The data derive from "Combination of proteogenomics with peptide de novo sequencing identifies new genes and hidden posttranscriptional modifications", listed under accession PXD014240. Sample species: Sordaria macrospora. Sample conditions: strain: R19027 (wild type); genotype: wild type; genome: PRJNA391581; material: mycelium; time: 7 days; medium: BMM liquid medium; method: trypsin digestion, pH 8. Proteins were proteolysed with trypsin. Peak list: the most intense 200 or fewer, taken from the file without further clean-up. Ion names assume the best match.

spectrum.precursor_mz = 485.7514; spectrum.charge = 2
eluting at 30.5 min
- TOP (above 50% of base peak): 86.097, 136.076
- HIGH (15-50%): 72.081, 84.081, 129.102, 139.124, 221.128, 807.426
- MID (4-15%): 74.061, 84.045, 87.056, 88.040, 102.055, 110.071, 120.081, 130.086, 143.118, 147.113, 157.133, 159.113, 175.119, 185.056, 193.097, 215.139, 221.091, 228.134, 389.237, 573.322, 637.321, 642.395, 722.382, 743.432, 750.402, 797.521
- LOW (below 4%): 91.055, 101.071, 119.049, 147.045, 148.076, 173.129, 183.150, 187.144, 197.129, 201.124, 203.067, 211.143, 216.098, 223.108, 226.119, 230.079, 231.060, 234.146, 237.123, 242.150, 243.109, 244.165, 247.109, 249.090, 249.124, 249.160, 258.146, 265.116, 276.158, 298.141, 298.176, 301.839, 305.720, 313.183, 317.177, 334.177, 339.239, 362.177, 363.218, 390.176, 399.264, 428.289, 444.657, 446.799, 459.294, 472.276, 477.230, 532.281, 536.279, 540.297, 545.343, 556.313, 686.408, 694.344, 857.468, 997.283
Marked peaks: y1 +K = 147.113, y2 +E = 276.158, y3 +I = 389.237, y4 +M[Oxidation] = 536.279, y5 +T = 637.321, y6 +I = 750.402, y7 +G = 807.426, b2 +YG = 221.091, b3 +I = 334.177, y1-18 = 129.102, y1-17 = 130.086, y2-18 = 258.146, y4-64 = 472.276, y5-64 = 573.322, y6-64 = 686.408, y7-64 = 743.432, a2 = 193.097, parent-17(2+) = 477.230, int(IT-28) = 187.144, int(IT-18) = 197.129, int(IT) = 215.139, int(TM[Oxidation]) = 249.090, immonium T = 74.061, immonium E-18 = 84.045, immonium K-17 = 84.081, immonium L/I = 86.097, immonium E = 102.055, immonium Y = 136.076
What it could be:
1. YGITM[Oxidation]IEK, probability 99%
Mods: oxidation on M5
Elemental formula: C43H71N9O14S
Monoisotopic mass: 969.4841 Da
Precursor mass error: +4.2 ppm
Residues whose order the peaks leave open: none